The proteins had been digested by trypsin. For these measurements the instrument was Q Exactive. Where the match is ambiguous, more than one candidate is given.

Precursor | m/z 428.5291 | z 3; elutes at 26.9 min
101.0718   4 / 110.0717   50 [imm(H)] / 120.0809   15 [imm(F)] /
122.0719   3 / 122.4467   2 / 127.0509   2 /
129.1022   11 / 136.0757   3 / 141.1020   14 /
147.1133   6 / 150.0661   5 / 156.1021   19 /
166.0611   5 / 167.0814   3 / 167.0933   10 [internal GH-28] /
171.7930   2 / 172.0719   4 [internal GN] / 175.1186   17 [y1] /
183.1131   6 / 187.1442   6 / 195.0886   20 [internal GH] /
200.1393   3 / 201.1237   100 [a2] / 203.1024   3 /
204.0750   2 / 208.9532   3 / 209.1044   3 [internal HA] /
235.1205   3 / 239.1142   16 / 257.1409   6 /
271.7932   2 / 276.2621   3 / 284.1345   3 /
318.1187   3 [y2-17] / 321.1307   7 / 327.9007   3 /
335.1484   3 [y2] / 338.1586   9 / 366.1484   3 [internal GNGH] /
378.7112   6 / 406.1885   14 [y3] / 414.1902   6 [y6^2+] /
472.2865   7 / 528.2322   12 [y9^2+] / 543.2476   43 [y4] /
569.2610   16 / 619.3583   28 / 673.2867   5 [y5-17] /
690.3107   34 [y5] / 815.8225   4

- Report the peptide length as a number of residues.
  Length: 11 residues.

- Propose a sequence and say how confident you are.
  * DIGNGHFHAC(cam)R | high, 99%

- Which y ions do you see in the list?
  y1, y2, y3, y4, y5, y6 and y9.